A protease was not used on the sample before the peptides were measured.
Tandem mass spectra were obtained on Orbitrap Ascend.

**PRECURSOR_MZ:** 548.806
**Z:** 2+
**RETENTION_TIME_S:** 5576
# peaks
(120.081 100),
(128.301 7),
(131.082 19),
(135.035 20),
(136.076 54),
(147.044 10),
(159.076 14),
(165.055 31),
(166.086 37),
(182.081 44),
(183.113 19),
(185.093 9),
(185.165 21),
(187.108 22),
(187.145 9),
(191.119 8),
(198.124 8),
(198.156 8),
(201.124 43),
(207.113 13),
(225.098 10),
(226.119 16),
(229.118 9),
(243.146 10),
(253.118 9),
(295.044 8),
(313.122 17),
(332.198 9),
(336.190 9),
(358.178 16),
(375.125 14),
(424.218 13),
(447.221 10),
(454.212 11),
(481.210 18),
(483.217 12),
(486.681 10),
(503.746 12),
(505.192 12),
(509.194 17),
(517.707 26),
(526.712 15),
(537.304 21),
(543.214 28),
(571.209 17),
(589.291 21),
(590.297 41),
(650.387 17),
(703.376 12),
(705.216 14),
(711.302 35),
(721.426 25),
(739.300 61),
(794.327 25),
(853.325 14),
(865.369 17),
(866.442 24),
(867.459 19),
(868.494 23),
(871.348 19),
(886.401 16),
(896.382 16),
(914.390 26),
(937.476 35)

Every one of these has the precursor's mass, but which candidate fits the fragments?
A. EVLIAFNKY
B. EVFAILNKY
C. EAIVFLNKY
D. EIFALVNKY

The peptide is EVFAILNKY (B).

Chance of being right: 99%
Fragment matches: imm. F 120.081; imm. Y 136.076; y1+ 182.081; a2+ 201.124; y6+ 721.426; y7+ 868.494; y4+ 537.304; y5+ 650.387; b3-H2O+ 358.178; y3+ 424.218; b4+ 447.221; internal FAI 332.198; b2+ 229.118